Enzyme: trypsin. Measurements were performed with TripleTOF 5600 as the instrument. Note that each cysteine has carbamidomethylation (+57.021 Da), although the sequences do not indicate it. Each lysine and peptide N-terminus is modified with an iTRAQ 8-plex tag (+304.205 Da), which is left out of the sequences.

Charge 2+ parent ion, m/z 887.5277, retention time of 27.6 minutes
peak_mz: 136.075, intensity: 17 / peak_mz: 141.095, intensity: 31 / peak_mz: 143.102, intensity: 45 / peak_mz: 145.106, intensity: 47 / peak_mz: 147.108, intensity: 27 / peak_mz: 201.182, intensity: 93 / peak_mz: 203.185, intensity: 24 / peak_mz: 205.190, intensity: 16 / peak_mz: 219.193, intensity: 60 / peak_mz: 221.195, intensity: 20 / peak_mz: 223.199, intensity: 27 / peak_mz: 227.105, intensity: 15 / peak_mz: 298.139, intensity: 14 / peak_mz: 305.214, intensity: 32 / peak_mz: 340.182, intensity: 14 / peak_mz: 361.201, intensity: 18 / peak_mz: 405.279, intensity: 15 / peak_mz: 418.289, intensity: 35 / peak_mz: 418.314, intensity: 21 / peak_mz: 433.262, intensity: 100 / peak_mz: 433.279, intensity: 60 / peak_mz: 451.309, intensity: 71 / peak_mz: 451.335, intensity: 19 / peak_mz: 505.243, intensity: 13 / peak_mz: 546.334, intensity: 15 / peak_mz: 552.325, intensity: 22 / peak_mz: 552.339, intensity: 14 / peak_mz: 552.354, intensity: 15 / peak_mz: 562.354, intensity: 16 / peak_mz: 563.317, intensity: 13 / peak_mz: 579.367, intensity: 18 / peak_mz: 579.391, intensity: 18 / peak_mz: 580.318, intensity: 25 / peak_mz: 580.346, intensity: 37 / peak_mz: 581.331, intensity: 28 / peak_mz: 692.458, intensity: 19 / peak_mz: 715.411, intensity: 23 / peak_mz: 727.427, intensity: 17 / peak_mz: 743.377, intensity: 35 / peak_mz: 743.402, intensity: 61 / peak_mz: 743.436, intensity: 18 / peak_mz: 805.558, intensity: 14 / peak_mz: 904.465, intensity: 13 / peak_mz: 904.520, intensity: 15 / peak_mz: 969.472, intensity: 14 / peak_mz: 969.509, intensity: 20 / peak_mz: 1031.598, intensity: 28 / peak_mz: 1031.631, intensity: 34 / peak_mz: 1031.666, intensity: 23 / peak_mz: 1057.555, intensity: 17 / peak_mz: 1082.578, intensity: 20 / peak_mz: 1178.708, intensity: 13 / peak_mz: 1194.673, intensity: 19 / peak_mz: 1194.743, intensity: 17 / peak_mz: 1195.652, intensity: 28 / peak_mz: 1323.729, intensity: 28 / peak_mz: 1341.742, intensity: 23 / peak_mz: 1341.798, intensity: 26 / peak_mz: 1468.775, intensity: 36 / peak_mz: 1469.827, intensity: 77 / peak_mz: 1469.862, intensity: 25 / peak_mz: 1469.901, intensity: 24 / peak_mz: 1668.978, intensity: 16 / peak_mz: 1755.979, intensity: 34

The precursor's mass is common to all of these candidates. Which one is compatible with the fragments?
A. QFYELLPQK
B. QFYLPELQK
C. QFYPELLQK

C (QFYPELLQK). Matches among the b and y ions: 9 for A, 11 for B and 13 for C.

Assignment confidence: secure, 99%
Identified fragments: 451.309: y1 | 579.367: y2 | 692.458: y3 | 805.558: y4 | 1031.631: y6 | 1341.798: y8 | 433.279: b1 | 580.346: b2 | 743.402: b3 | 969.509: b5 | 1082.578: b6 | 1195.652: b7 | 1323.729: b8 | 562.354: y2-NH3 | 563.317: b2-NH3 | 405.279: a1 | 552.339: a2 | 715.411: a3 | 581.331: int PELLQ | 136.075: imm(Y) | 305.214: cleaved tag